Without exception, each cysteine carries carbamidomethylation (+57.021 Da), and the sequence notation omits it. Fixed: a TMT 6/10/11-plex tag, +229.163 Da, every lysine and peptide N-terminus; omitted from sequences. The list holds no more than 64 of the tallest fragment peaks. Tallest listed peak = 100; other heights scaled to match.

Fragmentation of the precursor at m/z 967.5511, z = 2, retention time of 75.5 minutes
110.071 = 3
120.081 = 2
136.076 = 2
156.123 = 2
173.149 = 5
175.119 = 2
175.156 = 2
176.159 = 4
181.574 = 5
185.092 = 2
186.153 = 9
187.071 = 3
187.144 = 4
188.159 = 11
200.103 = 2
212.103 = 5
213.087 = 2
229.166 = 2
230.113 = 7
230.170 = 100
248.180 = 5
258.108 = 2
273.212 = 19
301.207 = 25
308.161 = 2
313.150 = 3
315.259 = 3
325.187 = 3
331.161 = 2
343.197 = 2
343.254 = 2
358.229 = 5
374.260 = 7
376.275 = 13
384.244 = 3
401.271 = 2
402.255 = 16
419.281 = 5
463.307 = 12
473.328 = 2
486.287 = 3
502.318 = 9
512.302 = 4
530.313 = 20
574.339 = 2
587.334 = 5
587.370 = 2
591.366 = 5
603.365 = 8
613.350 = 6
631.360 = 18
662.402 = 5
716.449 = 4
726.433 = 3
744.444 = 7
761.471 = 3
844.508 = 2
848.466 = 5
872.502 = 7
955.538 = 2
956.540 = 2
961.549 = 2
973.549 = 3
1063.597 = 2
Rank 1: ATQTLQTLGEAQSK
Confidence: 0.99
Modified residues: only the fixed ones
Precursor mass error: -0.5 ppm
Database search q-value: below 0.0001
From protein: Myb-binding protein 1A (Mybbp1a, Q7TPV4)
Protein's organism: Mus musculus
Interpreted peaks:
  376.275 y1
  463.307 y2
  591.366 y3
  662.402 y4
  848.466 y6
  961.549 y7
  301.207 b1
  402.255 b2
  530.313 b3
  631.360 b4
  744.444 b5
  872.502 b6
  973.549 b7
  574.339 y3-NH3
  384.244 b2-H2O
  512.302 b3-H2O
  613.350 b4-H2O
  726.433 b5-H2O
  955.538 b7-H2O
  273.212 a1
  374.260 a2
  502.318 a3
  603.365 a4
  716.449 a5
  844.508 a6
  187.071 int GE
  200.103 int AQ
  212.103 int TQ-H2O
  230.113 int TQ
  258.108 int GEA
  313.150 int TQT-H2O
  325.187 int QTL-H2O
  331.161 int TQT
  343.197 int QTL
  230.170 cleaved tag
  956.540 b7-H2O isotope

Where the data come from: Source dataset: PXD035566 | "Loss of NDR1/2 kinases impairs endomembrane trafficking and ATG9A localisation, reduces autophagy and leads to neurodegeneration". Sample species: Mus musculus. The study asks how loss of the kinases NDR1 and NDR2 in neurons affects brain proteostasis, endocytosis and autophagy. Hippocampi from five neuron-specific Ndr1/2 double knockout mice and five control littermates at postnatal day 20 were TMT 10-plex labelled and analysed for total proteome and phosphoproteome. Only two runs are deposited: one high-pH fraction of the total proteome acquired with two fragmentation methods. Sample conditions: strain: C57BL/6J background; material: hippocampus; time: postnatal day 20; extract: total proteome (phospho-enrichment flow-through), high-pH reversed-phase fraction; tmt mix: 5 control and 5 Ndr1/2 double knockout hippocampi; fraction: high-pH fraction 4. The peptides result from digestion with trypsin. Instrument used: Orbitrap Eclipse. Fragmentation used: HCD.